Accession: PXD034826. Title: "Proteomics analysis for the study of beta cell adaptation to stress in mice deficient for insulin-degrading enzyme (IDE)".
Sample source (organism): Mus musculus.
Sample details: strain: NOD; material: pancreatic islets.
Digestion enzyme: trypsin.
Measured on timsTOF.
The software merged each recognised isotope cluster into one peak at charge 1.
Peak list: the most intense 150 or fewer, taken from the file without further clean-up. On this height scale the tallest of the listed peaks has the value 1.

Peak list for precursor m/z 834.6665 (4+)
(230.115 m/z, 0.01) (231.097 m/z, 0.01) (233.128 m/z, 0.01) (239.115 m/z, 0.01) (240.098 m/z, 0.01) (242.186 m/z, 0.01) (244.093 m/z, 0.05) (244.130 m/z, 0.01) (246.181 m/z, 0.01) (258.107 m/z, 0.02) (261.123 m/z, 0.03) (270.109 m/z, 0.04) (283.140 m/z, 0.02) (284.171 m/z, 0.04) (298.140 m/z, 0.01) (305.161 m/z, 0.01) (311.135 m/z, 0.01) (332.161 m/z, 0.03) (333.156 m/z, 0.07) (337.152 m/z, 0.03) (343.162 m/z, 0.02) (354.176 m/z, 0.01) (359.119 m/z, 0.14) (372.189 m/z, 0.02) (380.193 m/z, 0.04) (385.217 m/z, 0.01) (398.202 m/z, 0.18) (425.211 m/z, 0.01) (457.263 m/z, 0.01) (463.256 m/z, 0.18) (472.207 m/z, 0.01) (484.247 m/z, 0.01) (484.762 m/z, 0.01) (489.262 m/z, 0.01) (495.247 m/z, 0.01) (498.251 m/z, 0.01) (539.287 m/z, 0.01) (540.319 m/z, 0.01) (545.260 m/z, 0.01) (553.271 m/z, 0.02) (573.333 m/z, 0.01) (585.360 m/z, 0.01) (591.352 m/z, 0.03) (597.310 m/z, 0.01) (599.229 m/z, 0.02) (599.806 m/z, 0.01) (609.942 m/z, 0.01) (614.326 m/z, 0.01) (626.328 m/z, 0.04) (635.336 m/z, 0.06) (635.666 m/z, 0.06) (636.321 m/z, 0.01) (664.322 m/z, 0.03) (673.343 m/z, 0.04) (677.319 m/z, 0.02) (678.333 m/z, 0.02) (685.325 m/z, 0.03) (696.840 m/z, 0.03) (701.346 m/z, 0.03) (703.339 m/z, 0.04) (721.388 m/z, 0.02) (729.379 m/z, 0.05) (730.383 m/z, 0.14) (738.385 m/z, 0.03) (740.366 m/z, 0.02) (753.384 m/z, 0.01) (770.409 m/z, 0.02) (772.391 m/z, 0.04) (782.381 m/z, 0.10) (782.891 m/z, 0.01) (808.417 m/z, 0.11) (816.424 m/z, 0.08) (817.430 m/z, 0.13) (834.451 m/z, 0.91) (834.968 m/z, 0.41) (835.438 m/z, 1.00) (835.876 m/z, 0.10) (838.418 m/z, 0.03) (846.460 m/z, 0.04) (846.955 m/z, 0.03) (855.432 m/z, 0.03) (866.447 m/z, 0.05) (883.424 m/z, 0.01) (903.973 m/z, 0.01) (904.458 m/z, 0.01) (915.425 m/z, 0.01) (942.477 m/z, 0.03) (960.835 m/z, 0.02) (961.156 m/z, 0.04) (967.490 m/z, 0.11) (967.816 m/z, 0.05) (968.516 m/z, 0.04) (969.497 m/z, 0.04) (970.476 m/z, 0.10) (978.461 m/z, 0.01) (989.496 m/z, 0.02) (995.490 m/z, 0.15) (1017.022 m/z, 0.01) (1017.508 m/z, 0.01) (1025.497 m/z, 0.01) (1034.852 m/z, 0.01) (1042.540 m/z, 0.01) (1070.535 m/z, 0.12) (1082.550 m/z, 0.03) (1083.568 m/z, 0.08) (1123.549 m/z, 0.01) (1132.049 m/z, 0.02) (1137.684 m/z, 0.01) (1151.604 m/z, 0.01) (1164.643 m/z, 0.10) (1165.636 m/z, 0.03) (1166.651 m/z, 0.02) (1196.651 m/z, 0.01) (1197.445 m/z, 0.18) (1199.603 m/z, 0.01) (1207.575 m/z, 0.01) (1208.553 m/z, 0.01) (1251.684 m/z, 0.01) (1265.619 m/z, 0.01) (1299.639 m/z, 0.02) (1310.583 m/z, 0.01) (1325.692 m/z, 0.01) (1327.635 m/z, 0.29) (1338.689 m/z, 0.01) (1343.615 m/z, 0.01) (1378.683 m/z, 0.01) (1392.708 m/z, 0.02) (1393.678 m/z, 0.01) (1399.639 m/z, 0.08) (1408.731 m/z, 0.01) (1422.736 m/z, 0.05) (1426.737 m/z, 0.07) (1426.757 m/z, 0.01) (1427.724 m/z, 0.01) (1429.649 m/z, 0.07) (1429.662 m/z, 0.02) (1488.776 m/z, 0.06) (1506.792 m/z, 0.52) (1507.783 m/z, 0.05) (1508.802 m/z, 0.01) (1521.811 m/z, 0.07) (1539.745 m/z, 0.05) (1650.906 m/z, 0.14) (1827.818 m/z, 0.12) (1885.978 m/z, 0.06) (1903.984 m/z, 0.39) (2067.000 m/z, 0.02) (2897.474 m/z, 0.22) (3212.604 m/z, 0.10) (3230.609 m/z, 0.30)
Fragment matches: 284.17 -> y2 +HK, 385.22 -> y3 +T, 614.33 -> y5 +QT, 701.35 -> y6 +S, 772.39 -> y7 +A, 635.34 -> y11^2, 969.50 -> y27^3, 333.16 -> b3 +GFQ, 673.34 -> b6 +PSR, 770.41 -> b7 +P, 942.48 -> b9 +TA, 1070.54 -> b10 +Q, 599.81 -> b11^2 +Q, 1327.64 -> b12 +E, 664.32 -> b12^2, 1539.75 -> b14 +PD, 2067.00 -> b20, 1132.05 -> b22^2 +PV, 855.43 -> b24^3 +IM(+57.02), 597.31 -> y5-17, 626.33 -> y11-18^2, 1338.69 -> y12-18, 1025.50 -> b20-17^2, 1123.55 -> b22-17^2, 305.16 -> a3, 1042.54 -> a10, 1299.64 -> a12
Suggested sequence: GFQPSRPTAQQEPDGKPASSPVIM(+57.02)ASQTTHK
ID confidence: about even, 40%